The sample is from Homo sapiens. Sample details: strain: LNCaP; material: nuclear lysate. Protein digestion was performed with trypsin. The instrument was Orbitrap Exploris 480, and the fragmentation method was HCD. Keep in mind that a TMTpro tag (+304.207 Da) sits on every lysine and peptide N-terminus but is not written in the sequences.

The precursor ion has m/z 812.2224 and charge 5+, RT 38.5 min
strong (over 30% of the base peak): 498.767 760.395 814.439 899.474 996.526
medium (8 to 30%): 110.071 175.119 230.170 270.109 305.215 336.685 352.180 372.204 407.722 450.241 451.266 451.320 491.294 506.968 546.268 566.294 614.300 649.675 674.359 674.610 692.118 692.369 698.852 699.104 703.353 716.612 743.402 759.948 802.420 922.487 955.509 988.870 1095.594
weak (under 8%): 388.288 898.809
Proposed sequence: AVKRPNEDS(ph)DEDEEKGAVVPPVHDIYR (confidence 0.75)
Measured neutral mass: 4056.076 Da
Annotated peaks: {"immonium H": 110.071, "y1": 175.119, "whole tag": 305.215, "y5++": 352.180, "y7++": 450.241, "y3": 451.266, "y8++": 498.767, "b8+++": 506.968, "internal PPVHD": 546.268, "y4": 566.294, "y5": 703.353, "b8++": 759.948, "y6": 802.420, "y7": 899.474, "y8": 996.526, "y9": 1095.594}